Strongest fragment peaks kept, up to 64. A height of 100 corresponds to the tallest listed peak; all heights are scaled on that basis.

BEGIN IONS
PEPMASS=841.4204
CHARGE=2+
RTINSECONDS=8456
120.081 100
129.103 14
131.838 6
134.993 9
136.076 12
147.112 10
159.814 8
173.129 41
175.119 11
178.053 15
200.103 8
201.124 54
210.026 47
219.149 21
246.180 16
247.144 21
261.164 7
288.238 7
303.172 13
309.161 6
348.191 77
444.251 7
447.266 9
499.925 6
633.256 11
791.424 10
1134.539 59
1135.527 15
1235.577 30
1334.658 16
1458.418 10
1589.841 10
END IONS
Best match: SLFVTPMDMWLDVK
Probability correct: 99%
Calculated monoisotopic mass: 1680.8255 Da; Precursor error: +0.4 ppm; Explained intensity: 70%; Bond coverage: 7 of 13; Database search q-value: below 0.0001; Protein's organism: Leishmania tarentolae; Stretches of unproven order: S1-L2, P6-D8, M9-D12
Peak labels:
ion	m/z
y(1)	147.11
y(2)	246.18
y(6)	791.42
y(9)	1134.54
y(10)	1235.58
y(11)	1334.66
b(2)	201.12
b(3)	348.19
b(4)	447.27
y(1)-H2O	129.10
a(2)	173.13
internal FV-CO	219.15
internal FV	247.14
immonium F	120.08

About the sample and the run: Species in the dataset: Leishmania tarentolae and Trypanosoma cruzi cruzi. Peptides were produced with trypsin as the protease. Precursors were fragmented using HCD; instrument: Q Exactive.